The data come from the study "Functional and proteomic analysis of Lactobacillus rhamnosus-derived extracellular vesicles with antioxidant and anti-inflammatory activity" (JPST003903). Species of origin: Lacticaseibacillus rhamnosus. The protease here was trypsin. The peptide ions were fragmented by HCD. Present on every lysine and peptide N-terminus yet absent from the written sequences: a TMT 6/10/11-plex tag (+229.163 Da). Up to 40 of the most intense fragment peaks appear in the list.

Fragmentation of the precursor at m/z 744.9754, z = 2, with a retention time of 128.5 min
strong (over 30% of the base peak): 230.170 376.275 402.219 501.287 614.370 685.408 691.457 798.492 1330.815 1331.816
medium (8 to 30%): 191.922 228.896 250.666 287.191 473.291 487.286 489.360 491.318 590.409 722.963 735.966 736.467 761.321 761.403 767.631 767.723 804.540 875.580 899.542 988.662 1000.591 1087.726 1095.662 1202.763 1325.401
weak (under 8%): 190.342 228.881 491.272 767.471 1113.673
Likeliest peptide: GDVLALTTLK, probability 0.99
Mods: only the fixed ones | Calculated monoisotopic mass: 1487.9329 Da | Mass error: +2.3 ppm | Intensity explained: 65% | Cleavages seen: 9 of 9 | Measured neutral mass: 1487.936 Da | Order not shown by the fragments: none
Assignments:
230.17 → whole tag
287.19 → b1
376.28 → y1
402.22 → b2
473.29 → a3
489.36 → y2
501.29 → b3
590.41 → y3
614.37 → b4
685.41 → b5
691.46 → y4
735.97 → precursor-H2O^2
736.47 → precursor-NH3^2
798.49 → b6
804.54 → y5
875.58 → y6
899.54 → b7
988.66 → y7
1000.59 → b8
1087.73 → y8
1095.66 → b9-H2O
1113.67 → b9
1202.76 → y9